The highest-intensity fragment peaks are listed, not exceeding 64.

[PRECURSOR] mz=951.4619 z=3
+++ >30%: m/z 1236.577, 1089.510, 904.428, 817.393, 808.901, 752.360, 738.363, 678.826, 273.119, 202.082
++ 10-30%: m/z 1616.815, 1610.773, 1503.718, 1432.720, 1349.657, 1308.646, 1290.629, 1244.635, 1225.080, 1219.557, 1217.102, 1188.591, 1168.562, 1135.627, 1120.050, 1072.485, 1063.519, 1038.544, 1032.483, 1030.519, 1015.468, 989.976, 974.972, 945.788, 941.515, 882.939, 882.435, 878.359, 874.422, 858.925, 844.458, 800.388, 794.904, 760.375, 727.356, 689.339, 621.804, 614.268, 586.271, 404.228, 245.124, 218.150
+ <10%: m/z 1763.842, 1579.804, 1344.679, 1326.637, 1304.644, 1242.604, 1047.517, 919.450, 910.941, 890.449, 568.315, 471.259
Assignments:
218.150,y2
404.228,y3
689.339,y6
760.375,y7
817.393,y8
904.428,y9
1032.483,y10
1089.510,y11
1236.577,y12
1349.657,y13
1610.773,y15
989.976,y18(2+)
1063.519,y19(2+)
1120.050,y20(2+)
1188.591,y21(2+)
1217.102,y22(2+)
1290.629,y23(2+)
202.082,b2
273.119,b3
614.268,b6
727.356,b7
874.422,b8
1030.519,b9
1242.604,b11
621.804,b11(2+)
678.826,b12(2+)
1503.718,b13
752.360,b13(2+)
1616.815,b14
808.901,b14(2+)
1763.842,b15
882.435,b15(2+)
910.941,b16(2+)
974.972,b17(2+)
1225.080,b23(2+)
1015.468,y10-NH3
1072.485,y11-NH3
1219.557,y12-NH3
800.388,b14-NH3(2+)
245.124,a3
586.271,a6
945.788,parent-NH3(3+)
882.939,b15(2+) isotope
Match: [Carbamidomethyl]-SGAFGHLFRPDNFIFGQSGAGNNWAK, 65%
Measured neutral mass: 2851.364 Da

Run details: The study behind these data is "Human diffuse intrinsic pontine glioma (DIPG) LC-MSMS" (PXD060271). Sample organism: Homo sapiens. Sample conditions: material: cells; extract: anti-Flag immunoprecipitation. The protease used was trypsin. Spectra from Q Exactive HF, fragmentation method HCD.